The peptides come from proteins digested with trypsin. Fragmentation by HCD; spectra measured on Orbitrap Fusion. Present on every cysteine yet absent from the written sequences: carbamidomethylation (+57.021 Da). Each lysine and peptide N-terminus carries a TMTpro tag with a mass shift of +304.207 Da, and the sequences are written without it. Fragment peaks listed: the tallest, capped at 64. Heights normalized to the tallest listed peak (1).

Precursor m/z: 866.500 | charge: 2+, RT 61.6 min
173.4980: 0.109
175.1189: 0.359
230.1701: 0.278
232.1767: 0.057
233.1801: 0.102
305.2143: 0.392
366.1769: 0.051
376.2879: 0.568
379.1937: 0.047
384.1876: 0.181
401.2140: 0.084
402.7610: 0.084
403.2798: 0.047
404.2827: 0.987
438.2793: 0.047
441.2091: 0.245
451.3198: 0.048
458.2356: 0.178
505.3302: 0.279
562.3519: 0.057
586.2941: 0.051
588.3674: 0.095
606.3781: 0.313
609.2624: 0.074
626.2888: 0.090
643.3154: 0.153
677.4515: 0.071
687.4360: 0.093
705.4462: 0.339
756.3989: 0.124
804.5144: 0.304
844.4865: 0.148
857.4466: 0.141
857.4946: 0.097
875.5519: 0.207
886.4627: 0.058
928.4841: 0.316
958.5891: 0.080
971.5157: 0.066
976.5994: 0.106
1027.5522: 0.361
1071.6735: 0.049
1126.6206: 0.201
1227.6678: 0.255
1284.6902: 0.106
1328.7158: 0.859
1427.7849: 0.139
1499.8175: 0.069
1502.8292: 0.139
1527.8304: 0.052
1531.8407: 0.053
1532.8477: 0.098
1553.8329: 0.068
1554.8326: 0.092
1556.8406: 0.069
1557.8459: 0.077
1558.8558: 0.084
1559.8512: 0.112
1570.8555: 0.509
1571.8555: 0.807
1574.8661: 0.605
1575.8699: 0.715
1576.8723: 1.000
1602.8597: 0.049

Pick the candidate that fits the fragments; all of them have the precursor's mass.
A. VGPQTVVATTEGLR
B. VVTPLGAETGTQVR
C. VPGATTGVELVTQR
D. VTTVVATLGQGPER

VTTVVATLGQGPER, option D. Matched ions (b and y): 3 for A, 3 for B, 4 for C and 19 for D.

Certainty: very high, 99%
Fragment matches: 175.1189 -> y1, 305.2143 -> whole tag, 376.2879 -> a1, 384.1876 -> y3-NH3, 401.2140 -> y3, 404.2827 -> b1, 441.2091 -> y4-NH3, 458.2356 -> y4, 505.3302 -> b2, 586.2941 -> y5, 588.3674 -> b3-H2O, 606.3781 -> b3, 626.2888 -> y6-NH3, 643.3154 -> y6, 677.4515 -> a4, 687.4360 -> b4-H2O, 705.4462 -> b4, 756.3989 -> y7, 804.5144 -> b5, 857.4466 -> y8, 857.4946 -> p-H2O++, 875.5519 -> b6, 928.4841 -> y9, 958.5891 -> b7-H2O, 976.5994 -> b7, 1027.5522 -> y10, 1071.6735 -> b8-H2O, 1126.6206 -> y11, 1227.6678 -> y12, 1328.7158 -> y13